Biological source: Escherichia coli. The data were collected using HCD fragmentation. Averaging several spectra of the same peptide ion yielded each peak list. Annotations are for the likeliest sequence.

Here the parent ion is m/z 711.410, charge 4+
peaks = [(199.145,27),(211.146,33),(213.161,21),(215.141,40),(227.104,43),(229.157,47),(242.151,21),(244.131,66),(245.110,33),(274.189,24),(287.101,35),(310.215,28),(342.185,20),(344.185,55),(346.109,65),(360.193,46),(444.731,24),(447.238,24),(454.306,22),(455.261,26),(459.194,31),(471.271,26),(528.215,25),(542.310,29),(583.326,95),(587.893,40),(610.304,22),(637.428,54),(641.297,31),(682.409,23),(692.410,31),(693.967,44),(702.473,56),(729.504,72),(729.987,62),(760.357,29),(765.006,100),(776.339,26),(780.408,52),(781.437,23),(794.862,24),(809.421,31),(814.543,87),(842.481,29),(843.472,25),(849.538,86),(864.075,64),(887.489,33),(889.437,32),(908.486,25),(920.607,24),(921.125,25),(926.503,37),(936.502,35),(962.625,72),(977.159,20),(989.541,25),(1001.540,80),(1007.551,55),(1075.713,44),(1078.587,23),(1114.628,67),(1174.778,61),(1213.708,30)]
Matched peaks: 447.238 [y4]; 610.304 [y5]; 780.408 [y7]; 842.481 [b8]; 843.472 [b8 iso1]; 936.502 [y9]; 1007.551 [y10]; 1078.587 [y11]
Rank 1: SKNNTALILSAVAIAIALAAGVGLYGWGK (prob. 90%)
Mods: none
Intensity explained: 10%
Order not fixed by the main ion series: S1-I8, L9-L18, G21-V22, G23-L24, G26-K29